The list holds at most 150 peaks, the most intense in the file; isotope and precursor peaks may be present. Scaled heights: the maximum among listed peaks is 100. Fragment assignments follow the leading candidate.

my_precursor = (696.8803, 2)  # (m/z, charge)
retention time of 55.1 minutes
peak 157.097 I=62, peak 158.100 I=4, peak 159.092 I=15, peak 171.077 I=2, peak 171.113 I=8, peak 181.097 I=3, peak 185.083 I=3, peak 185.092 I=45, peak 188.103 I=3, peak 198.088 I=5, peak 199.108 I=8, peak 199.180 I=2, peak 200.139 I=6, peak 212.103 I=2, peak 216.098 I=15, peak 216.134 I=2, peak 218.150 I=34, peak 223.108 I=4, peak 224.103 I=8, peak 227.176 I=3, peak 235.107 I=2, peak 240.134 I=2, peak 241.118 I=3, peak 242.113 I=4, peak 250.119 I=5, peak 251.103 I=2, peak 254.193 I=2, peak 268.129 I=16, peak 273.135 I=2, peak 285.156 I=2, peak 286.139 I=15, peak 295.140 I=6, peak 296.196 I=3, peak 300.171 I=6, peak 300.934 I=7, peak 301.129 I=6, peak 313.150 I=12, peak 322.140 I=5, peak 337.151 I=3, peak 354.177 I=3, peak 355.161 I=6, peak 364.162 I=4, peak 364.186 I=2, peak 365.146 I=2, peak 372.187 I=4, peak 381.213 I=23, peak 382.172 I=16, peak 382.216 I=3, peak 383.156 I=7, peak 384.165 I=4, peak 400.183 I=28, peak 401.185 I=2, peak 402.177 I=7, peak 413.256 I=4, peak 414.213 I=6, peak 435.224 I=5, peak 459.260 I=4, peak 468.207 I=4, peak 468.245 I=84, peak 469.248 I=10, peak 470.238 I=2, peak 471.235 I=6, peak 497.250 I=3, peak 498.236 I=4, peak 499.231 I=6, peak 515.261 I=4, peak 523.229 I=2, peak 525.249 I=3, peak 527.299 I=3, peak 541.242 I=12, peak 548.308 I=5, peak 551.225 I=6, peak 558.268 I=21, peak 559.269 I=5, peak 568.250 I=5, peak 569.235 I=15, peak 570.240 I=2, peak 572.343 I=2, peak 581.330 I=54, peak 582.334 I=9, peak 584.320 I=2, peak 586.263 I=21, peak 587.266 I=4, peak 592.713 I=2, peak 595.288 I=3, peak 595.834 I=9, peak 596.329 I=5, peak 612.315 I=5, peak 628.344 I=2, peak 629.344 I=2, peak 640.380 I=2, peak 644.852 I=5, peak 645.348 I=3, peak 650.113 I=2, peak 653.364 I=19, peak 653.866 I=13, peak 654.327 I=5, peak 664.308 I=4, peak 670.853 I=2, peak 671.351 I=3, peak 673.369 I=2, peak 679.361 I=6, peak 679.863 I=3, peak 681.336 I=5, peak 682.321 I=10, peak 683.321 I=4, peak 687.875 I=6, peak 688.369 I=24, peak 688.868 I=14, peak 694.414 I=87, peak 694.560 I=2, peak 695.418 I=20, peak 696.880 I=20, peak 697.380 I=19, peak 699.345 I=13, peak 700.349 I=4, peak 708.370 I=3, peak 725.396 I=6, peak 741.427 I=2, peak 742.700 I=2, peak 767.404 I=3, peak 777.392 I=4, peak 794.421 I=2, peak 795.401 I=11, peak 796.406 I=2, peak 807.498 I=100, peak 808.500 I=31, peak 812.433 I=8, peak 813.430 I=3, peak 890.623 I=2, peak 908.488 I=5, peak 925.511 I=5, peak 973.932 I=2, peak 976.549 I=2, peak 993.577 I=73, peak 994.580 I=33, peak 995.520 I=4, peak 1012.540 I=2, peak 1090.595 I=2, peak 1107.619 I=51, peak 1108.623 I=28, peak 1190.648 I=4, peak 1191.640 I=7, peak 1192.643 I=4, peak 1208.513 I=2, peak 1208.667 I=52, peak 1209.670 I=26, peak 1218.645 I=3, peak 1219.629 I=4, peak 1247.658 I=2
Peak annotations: 218.150 y2+; 381.213 y3+; 468.245 y4+; 581.330 y5+; 694.414 y6+; 807.498 y7+; 993.577 y8+; 1107.619 y9+; 1208.667 y10+; 653.364 y11++; 185.092 b2+; 286.139 b3+; 400.183 b4+; 586.263 b5+; 699.345 b6+; 812.433 b7+; 925.511 b8+; 1012.540 b9+; 200.139 y2-H2O+; 364.186 y3-NH3+; 976.549 y8-NH3+; 1090.595 y9-NH3+; 1190.648 y10-H2O+; 1191.640 y10-NH3+; 595.834 y10-H2O++; 644.852 y11-NH3++; 268.129 b3-H2O+; 382.172 b4-H2O+; 383.156 b4-NH3+; 568.250 b5-H2O+; 569.235 b5-NH3+; 681.336 b6-H2O+; 682.321 b6-NH3+; 794.421 b7-H2O+; 795.401 b7-NH3+; 908.488 b8-NH3+; 995.520 b9-NH3+; 157.097 a2+; 372.187 a4+; 558.268 a5+; 671.351 a6+; 687.875 precursor-H2O++; 688.369 precursor-NH3++; 696.880 precursor++; 171.113 int(PT-CO); 181.097 int(PT-H2O); 188.103 int(TN-CO); 198.088 int(TN-H2O); 199.108 int(PT); 199.180 int(LL-CO); 216.098 int(TN); 223.108 int(SY-CO); 227.176 int(LL); 235.107 int(YA); 251.103 int(SY); 273.135 int(NW-CO); 295.140 int(PTN-H2O); 300.171 int(WL); 301.129 int(NW); 313.150 int(PTN); 322.140 int(SYA); 384.165 int(TNW-H2O); 402.177 int(TNW); 413.256 int(WLL); 414.213 int(NWL); 435.224 int(ISYA); 499.231 int(PTNW); 515.261 int(TNWL); 527.299 int(NWLL); 612.315 int(PTNWL); 725.396 int(PTNWLL); 159.092 immonium W; 158.100 a2+ iso1; 382.216 y3+ iso1; 401.185 b4+ iso1; 469.248 y4+ iso1; 559.269 a5+ iso1; 570.240 b5-NH3+ iso1; 582.334 y5+ iso1; 587.266 b5+ iso1; 645.348 y11-NH3++ iso1; 653.866 y11++ iso1; 683.321 b6-NH3+ iso1; 688.868 precursor-NH3++ iso1; 695.418 y6+ iso1; 697.380 precursor++ iso1; 700.349 b6+ iso1; 796.406 b7-NH3+ iso1; 808.500 y7+ iso1; 813.430 b7+ iso1; 994.580 y8+ iso1; 1108.623 y9+ iso1; 1192.643 y10-NH3+ iso1; 1209.670 y10+ iso1
Sequence: SPTNWLLISYAK
Conf.: 0.99
Theoretical neutral mass: 1391.7449 Da; Matched intensity: 88%; Neutral mass: 1391.746 Da; Order not fixed by the main ion series: A11-K12

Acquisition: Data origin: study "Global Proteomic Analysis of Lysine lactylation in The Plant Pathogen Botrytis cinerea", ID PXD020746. Conditions of this sample: organism: Botrytis cinerea; strain: B05.10; material: mycelium; genotype: wild type; medium: YEPD; extract: anti-lactyllysine enriched tryptic peptides. The protease here was trypsin. Setup: Q Exactive HF, HCD.